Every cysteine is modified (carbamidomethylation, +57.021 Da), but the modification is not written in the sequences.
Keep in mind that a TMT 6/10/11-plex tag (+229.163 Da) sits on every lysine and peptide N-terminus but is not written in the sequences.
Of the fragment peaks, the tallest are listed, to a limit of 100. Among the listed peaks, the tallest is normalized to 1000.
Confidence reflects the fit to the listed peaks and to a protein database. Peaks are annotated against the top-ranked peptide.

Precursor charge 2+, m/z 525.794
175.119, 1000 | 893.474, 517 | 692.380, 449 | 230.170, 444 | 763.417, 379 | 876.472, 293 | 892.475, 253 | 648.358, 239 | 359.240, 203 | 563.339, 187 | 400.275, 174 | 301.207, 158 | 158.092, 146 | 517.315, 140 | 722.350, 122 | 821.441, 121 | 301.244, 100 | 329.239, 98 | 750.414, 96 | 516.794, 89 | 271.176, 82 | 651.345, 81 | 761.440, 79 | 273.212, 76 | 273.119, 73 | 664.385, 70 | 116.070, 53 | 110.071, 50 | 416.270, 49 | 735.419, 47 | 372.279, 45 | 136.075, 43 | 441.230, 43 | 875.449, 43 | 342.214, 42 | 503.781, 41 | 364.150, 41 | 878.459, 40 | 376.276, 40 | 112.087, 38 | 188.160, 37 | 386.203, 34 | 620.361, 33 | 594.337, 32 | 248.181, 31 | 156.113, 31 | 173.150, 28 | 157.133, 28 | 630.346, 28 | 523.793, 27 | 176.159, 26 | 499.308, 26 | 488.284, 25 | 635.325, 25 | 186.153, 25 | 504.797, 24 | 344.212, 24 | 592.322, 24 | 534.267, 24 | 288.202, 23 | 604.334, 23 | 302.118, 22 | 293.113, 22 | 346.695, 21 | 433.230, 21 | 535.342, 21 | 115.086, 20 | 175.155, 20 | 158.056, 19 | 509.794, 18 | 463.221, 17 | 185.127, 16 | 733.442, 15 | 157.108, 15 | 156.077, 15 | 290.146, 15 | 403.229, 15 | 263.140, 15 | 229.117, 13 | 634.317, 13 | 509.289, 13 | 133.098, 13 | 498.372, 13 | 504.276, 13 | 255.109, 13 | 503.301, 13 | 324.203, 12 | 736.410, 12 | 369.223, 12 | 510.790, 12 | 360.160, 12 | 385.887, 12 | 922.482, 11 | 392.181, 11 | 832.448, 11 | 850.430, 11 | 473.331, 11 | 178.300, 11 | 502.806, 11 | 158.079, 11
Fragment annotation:
175.12: y1 +R
290.15: y2 +D
403.23: y3 +L
534.27: y4 +M
722.35: y6 +ST
329.24: b1 +V
416.27: b2 +S
517.32: b3 +T
648.36: b4 +M
761.44: b5 +L
876.47: b6 +D
157.11: y1-H2O
158.09: y1-NH3
273.12: y2-NH3
386.20: y3-NH3
499.31: b3-H2O
630.35: b4-H2O
301.24: a1
620.36: a4
516.79: parent-H2O 2+
360.16: int MLD
112.09: imm(R-NH3)
230.17: cleaved tag
Putative peptide: VSTMLDR
Certainty: 95%
Modified residues: only the fixed ones | Elemental formula: C41[13C]4H80N11[15N]O14S | Backbone bonds with an ion: 6 of 6 | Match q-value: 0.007 | Order taken from the database: none

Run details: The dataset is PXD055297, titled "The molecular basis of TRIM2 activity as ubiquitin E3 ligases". Organisms in this study: Homo sapiens and Mus musculus. The study identifies ubiquitination substrates of the E3 ligase TRIM2 with ubiquitin-specific proximity labelling and TMT proteomics in transfected HEK293-T cells, maps TMEM106B ubiquitination sites and interactors, and profiles the full proteome of wild type versus TRIM2/TRIM3 double knockout mouse stem cell-derived neurons. Recorded for this sample: method: TMT isobaric labelling, high pH reversed-phase fractionation, nanoLC-MS/MS DDA; fraction: fraction 11. The sample was digested using trypsin. The spectra were recorded with HCD fragmentation.